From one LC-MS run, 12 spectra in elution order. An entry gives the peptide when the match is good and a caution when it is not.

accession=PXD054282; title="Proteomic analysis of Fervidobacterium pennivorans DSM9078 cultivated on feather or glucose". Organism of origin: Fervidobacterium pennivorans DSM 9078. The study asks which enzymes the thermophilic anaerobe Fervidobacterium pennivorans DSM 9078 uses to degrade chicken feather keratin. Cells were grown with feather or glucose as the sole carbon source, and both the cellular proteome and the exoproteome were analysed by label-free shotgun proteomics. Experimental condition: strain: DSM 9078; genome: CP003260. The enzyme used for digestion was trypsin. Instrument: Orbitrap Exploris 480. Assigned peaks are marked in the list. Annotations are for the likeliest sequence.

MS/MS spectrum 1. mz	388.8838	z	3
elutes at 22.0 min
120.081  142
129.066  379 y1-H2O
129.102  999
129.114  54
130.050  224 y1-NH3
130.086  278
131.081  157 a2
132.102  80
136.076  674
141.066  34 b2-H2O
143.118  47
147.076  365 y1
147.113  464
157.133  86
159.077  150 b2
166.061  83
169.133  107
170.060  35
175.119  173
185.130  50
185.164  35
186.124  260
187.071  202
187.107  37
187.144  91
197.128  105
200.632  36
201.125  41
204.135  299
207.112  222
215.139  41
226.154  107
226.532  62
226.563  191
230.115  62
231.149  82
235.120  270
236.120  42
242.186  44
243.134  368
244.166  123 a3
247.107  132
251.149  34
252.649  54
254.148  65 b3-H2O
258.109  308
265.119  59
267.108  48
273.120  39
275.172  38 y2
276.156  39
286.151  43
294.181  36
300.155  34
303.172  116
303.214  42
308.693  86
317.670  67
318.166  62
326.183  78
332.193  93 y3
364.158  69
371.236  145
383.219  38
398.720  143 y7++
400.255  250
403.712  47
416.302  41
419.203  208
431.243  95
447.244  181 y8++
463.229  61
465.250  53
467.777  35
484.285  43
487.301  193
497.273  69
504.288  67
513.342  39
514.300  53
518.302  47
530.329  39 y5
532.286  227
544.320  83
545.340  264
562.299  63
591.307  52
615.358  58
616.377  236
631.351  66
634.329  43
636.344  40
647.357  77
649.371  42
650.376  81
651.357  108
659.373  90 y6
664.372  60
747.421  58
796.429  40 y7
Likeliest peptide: GTIPHEVVGKQ, probability 90%
Calculated mass: 1163.6299 Da; Precursor mass error: -0.3 ppm; Organism: Fervidobacterium pennivorans; Termini: one end was not made by the enzyme

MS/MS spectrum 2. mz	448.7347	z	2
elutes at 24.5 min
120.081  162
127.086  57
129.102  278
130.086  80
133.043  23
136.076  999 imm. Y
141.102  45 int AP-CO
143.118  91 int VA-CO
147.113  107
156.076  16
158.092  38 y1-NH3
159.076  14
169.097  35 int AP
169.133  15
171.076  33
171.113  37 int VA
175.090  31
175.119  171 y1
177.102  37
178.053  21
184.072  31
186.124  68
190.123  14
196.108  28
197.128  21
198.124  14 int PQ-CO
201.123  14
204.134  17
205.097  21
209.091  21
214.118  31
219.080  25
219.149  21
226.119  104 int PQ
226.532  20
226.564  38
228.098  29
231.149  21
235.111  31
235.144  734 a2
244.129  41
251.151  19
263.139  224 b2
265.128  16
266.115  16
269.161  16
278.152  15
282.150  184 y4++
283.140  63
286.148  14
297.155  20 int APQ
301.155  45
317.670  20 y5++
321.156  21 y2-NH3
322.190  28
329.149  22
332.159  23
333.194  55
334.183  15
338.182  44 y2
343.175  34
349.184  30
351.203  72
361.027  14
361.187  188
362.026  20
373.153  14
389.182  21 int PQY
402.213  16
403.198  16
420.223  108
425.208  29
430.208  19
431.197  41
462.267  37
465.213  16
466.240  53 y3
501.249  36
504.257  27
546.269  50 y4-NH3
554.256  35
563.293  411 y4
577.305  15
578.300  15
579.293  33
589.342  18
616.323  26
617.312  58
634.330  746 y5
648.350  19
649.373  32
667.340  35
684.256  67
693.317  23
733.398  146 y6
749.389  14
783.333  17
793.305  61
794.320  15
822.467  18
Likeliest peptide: YVAPQYR, probability 99%
Calculated mass: 895.4552 Da; Precursor mass error: -0.4 ppm; Organism: Fervidobacterium pennivorans; Termini: one end was not made by the enzyme

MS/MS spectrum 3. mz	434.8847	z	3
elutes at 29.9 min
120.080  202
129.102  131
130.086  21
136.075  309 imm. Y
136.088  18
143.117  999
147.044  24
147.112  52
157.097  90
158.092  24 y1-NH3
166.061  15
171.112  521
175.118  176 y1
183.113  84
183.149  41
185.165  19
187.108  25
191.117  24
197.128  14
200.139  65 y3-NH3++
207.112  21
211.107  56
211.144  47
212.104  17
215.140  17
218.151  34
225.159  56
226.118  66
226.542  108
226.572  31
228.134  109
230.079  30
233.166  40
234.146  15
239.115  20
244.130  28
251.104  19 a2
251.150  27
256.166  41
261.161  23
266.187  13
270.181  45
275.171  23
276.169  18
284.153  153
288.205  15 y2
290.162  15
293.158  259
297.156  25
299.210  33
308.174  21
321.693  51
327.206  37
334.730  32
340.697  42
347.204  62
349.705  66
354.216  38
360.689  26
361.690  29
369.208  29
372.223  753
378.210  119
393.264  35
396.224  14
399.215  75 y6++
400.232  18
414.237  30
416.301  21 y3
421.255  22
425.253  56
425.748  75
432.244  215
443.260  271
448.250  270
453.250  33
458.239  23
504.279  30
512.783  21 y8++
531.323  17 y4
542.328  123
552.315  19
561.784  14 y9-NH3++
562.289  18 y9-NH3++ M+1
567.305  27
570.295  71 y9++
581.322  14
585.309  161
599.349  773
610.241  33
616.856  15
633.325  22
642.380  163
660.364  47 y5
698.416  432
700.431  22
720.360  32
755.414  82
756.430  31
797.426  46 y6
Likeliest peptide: YDNIHEDKLR, probability 90%
Calculated mass: 1301.6364 Da; Precursor mass error: -3.2 ppm; Organism: Fervidobacterium pennivorans; Termini: one end was not made by the enzyme

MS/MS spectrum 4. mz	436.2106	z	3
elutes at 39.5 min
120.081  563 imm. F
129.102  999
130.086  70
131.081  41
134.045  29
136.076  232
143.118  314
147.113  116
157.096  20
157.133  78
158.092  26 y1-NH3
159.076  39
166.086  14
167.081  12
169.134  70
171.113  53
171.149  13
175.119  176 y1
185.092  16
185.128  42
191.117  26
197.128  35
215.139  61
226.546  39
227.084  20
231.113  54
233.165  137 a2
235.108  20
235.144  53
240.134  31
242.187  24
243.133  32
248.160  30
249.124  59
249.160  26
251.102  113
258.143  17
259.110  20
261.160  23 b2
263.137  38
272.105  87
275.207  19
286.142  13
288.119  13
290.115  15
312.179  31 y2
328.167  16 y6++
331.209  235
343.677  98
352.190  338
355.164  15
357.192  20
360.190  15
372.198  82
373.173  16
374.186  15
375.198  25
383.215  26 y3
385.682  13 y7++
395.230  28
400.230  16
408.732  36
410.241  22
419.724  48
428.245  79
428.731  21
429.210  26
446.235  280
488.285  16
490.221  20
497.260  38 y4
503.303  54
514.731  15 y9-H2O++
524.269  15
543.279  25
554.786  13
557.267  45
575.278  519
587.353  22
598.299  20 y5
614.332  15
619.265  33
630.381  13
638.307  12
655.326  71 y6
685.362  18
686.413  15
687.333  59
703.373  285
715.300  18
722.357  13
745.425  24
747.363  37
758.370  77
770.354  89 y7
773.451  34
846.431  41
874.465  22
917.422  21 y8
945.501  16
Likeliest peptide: FIEFDGTNAHR, probability 99%
Calculated mass: 1305.6102 Da; Precursor mass error: -0.2 ppm; Organism: Fervidobacterium pennivorans; Termini: one end was not made by the enzyme

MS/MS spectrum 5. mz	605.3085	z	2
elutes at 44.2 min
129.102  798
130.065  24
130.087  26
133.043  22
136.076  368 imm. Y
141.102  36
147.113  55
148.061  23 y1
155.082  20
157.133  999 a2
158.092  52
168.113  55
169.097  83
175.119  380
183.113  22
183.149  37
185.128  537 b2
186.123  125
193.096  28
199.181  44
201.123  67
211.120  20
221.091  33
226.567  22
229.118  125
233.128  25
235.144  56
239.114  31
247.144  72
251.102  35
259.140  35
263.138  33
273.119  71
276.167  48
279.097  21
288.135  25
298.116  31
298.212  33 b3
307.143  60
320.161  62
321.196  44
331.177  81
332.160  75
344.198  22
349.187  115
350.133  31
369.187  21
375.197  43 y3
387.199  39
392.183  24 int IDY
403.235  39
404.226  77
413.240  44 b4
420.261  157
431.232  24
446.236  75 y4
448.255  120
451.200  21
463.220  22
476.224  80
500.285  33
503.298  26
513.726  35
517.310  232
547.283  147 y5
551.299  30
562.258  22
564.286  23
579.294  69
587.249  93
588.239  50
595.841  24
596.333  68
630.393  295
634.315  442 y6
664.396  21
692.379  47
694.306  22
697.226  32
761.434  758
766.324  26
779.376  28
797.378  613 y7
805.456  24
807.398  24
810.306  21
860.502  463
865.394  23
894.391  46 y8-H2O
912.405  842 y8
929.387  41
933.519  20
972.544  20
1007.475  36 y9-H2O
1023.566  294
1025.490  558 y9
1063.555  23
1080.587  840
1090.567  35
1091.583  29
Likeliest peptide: AIIDYSTARAE, probability 99%
Calculated mass: 1208.6037 Da; Precursor mass error: -1.0 ppm; Organism: Fervidobacterium pennivorans; Termini: one end was not made by the enzyme

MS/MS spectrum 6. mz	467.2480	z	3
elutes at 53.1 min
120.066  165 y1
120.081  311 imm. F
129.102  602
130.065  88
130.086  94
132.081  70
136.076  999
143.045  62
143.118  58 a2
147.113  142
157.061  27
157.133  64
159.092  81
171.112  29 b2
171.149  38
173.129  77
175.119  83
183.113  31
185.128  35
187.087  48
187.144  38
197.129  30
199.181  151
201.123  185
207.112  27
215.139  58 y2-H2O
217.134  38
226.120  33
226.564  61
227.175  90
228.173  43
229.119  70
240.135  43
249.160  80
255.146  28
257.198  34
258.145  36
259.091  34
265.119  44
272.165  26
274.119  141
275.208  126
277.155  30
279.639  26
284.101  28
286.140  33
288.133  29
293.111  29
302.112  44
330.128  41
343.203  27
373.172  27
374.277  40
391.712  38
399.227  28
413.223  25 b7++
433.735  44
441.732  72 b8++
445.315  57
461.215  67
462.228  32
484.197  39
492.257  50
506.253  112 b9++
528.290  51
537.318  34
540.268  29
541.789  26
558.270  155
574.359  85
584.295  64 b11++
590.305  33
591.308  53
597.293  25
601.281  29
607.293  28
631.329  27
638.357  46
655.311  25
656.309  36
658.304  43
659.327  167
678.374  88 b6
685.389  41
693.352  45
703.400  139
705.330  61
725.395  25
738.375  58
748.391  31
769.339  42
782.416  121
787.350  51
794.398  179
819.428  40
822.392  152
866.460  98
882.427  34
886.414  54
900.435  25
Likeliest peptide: IGVRDHFGEVGLT, probability 75% or something unlisted, probability 25%

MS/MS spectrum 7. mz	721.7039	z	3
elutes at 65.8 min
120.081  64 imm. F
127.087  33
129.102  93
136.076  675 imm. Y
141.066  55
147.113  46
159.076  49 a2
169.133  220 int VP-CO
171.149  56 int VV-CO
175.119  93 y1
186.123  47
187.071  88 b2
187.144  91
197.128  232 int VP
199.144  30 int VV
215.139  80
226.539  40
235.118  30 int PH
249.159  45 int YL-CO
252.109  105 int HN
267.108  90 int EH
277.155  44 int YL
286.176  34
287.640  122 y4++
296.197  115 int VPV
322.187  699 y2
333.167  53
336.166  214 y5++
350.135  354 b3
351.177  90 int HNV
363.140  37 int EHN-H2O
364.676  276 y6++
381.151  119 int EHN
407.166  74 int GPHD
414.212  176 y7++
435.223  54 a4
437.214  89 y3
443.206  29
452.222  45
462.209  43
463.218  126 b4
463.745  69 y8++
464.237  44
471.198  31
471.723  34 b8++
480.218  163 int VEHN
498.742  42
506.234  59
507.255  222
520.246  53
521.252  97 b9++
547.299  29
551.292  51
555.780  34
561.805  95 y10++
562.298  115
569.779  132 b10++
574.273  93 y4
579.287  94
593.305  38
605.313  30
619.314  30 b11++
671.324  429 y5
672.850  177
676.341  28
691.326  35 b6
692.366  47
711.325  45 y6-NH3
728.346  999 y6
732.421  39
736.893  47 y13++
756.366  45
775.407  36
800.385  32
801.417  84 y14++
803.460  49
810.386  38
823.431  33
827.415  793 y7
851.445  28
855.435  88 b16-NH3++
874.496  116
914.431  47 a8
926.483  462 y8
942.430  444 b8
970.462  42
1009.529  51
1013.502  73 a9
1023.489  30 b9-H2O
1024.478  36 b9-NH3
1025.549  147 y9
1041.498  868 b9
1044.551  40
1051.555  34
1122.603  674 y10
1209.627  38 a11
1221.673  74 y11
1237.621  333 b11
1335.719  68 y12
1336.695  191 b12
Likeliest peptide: ADYLVEHNVPVVVGPHDFR, probability 99%
Calculated mass: 2162.0909 Da; Precursor mass error: -0.5 ppm; Organism: Fervidobacterium pennivorans; Termini: one end was not made by the enzyme

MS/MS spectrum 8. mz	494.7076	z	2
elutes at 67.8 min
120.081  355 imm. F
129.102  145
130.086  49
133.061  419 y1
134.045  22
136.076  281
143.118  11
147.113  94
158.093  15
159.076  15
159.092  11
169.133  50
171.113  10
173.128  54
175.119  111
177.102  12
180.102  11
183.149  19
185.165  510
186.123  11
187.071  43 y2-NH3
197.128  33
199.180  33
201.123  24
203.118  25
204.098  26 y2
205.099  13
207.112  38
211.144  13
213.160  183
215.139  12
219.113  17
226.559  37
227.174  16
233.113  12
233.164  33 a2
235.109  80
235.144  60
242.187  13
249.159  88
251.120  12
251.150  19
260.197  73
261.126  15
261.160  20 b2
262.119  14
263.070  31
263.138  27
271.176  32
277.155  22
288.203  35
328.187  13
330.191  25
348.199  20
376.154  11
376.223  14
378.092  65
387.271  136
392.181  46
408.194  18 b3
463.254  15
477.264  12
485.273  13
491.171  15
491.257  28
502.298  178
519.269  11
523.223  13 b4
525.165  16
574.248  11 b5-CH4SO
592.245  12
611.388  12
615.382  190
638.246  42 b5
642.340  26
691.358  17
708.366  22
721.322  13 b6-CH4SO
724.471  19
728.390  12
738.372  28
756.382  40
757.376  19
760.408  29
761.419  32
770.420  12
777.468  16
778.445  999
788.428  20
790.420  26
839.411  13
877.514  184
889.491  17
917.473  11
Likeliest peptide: FLM[+15.9949]DDFAN, probability 75% or something unlisted, probability 25%

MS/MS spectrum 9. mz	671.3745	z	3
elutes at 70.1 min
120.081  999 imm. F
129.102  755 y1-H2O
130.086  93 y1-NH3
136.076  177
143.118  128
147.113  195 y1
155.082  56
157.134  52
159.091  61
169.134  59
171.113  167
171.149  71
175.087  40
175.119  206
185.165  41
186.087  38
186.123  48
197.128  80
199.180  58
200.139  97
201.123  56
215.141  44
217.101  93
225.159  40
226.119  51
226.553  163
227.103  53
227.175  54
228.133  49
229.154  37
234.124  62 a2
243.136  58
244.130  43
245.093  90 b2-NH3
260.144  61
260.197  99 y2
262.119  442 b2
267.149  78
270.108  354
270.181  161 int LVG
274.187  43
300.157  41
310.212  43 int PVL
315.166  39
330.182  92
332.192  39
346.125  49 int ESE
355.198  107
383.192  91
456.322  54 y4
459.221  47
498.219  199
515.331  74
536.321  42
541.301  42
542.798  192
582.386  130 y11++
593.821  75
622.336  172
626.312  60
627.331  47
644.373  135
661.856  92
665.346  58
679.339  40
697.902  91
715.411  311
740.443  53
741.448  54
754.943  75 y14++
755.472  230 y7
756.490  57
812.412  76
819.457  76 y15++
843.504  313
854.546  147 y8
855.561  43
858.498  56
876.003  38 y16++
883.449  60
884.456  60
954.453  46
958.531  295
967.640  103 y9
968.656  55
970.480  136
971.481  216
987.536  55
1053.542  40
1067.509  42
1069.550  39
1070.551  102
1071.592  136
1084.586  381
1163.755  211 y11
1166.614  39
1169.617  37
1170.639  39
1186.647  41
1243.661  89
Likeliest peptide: FNIESEEPVLVGKNPVIK, probability 99%
Calculated mass: 2011.0990 Da; Precursor mass error: +1.3 ppm; Organism: Fervidobacterium pennivorans; Termini: one end was not made by the enzyme

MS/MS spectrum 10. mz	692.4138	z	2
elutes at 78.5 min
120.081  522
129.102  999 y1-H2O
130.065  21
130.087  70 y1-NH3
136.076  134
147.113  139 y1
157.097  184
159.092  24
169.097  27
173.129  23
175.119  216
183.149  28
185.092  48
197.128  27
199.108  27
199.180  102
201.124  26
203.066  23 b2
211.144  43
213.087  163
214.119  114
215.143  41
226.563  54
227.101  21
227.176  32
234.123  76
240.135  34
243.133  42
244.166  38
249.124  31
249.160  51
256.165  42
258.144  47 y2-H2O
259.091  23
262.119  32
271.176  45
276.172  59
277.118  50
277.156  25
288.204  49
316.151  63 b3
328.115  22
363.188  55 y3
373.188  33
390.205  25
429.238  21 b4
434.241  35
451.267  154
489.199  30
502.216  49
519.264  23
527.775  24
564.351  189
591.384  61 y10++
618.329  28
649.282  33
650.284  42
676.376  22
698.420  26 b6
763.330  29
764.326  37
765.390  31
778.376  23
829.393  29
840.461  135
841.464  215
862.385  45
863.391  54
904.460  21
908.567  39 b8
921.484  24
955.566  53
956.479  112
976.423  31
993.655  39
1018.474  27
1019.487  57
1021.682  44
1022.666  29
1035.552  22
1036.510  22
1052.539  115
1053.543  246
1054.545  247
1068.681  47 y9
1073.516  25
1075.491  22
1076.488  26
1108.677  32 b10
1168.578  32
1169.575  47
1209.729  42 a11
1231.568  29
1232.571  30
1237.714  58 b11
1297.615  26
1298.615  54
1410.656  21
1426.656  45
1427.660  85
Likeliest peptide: SDIIIRPIISEK, probability 90%
Calculated mass: 1382.8133 Da; Precursor mass error: -0.2 ppm; Organism: Fervidobacterium pennivorans; Termini: one end was not made by the enzyme

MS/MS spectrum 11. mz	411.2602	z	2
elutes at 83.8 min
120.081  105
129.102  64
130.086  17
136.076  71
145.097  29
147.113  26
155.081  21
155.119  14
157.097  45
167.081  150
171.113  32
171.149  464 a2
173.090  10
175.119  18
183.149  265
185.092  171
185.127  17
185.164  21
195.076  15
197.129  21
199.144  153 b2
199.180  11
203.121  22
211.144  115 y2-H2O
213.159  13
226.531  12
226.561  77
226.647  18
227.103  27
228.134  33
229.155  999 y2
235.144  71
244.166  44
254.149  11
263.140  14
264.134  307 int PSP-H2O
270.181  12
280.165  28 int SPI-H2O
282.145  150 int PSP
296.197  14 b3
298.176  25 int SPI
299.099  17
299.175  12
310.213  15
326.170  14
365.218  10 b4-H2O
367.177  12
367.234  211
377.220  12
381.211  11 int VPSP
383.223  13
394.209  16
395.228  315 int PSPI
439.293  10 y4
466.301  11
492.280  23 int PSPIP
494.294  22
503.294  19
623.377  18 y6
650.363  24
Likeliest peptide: VVPSPIPL, probability 90%
Calculated mass: 820.5058 Da; Precursor mass error: +0.0 ppm; Organism: Fervidobacterium pennivorans; Termini: one end was not made by the enzyme

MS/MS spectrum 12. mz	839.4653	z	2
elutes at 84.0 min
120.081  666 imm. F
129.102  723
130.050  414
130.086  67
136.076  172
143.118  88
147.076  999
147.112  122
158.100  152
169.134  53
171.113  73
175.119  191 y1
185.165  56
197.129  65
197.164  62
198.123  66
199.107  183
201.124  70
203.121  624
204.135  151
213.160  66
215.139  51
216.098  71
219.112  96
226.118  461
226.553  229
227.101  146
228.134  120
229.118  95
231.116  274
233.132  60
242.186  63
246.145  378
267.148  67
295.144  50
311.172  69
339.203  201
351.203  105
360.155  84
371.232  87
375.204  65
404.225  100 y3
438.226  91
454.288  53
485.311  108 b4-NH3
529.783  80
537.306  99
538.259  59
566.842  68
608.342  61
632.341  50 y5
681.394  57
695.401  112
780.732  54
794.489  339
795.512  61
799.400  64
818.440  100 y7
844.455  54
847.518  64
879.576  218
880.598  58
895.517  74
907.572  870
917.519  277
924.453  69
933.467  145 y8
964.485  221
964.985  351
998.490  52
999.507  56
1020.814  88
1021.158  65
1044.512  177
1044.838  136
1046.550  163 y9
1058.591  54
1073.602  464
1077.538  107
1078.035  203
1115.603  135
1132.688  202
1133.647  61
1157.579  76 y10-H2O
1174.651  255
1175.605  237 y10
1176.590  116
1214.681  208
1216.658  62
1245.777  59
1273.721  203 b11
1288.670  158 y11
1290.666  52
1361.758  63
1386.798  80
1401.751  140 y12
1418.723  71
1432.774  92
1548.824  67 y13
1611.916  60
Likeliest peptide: KFLLELDSVLDTQR isolated at M+1, probability 99%
Calculated mass: 1675.9145 Da; Organism: Fervidobacterium pennivorans